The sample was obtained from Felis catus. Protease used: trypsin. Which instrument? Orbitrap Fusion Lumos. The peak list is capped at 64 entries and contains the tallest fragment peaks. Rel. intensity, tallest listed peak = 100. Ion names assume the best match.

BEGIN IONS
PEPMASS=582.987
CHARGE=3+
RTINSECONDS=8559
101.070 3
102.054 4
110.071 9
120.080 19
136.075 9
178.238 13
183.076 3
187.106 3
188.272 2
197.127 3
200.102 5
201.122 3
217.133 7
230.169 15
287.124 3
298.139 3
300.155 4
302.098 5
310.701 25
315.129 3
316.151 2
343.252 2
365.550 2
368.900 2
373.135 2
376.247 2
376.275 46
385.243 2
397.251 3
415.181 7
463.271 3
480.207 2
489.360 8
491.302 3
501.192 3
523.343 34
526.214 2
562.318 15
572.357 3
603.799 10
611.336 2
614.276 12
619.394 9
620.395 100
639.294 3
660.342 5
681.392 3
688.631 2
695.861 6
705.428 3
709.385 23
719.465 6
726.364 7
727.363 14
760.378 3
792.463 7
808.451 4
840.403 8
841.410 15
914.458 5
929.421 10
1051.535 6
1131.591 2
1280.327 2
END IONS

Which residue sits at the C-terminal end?
Lysine, i.e. K.

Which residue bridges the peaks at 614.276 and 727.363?
The separation is 113.087, consistent with leucine or isoleucine (L/I) at residue mass 113.084.

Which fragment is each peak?
y1 376.28; y2 523.34; y3 620.40; y3^2+ 310.70; y4 719.47; b2 200.10; b3 315.13; b5 501.19; b6 614.28; b7 727.36; b9 929.42; b2-NH3 183.08; VP internal 197.13; LS internal 201.12; LSD-H2O internal 298.14; EGL internal 300.16; DEG internal 302.10; LSD internal 316.15; QDE internal 373.14; DEGL internal 415.18; immonium Q 101.07; immonium E 102.05; immonium F 120.08; whole tag 230.17

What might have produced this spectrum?
AQDEGLLSDVVPFK(+229.16), probability 99%

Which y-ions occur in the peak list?
y1, y2, y3 and y4.